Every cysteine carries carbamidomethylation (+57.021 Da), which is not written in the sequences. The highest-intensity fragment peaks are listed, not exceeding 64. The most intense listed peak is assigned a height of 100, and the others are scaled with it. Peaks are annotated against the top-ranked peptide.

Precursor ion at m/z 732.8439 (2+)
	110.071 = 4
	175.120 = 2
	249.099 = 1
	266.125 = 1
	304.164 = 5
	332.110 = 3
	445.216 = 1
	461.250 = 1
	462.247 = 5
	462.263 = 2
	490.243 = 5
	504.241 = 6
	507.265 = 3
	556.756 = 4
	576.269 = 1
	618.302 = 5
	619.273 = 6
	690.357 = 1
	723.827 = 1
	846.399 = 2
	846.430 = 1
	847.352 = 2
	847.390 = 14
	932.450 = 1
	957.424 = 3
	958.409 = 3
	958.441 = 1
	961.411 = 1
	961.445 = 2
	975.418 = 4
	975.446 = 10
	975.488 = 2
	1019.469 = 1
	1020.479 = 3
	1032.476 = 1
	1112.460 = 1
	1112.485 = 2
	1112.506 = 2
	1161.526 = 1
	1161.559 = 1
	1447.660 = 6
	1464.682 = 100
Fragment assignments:
175.120,y1
304.164,y2
504.241,y4
619.273,y5
847.390,y7
975.446,y8
1112.506,y9
556.756,y9^2+
490.243,b4
618.302,b5
961.445,b8
1032.476,b9
1161.526,b10
957.424,y8-H2O
958.409,y8-NH3
462.247,a4
1464.682,precursor
110.071,H immonium
Interpretation: (pyro)-QLQHQLDDAEER
Confidence: very strong, 99%
Theoretical neutral mass: 1463.6641 Da
Explained intensity: 80%
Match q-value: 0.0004
Neutral mass: 1463.673 Da

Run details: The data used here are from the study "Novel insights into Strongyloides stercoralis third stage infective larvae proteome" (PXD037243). Sample origin: Strongyloides stercoralis. The study characterises the proteome of Strongyloides stercoralis infective third-stage larvae (iL3) cultured from the stool of an infected person. Identified proteins were annotated by GO and InterPro terms and screened for low homology and predicted B-cell epitopes to propose serodiagnostic candidates. There is no comparison between conditions. Conditions of this sample: material: infective third-stage larvae (iL3); time: 3 days agar plate culture; extract: RapiGest SF in TEAB lysate, tryptic digest. Proteins were subjected to digestion with trypsin. Spectrometer: TripleTOF 5600.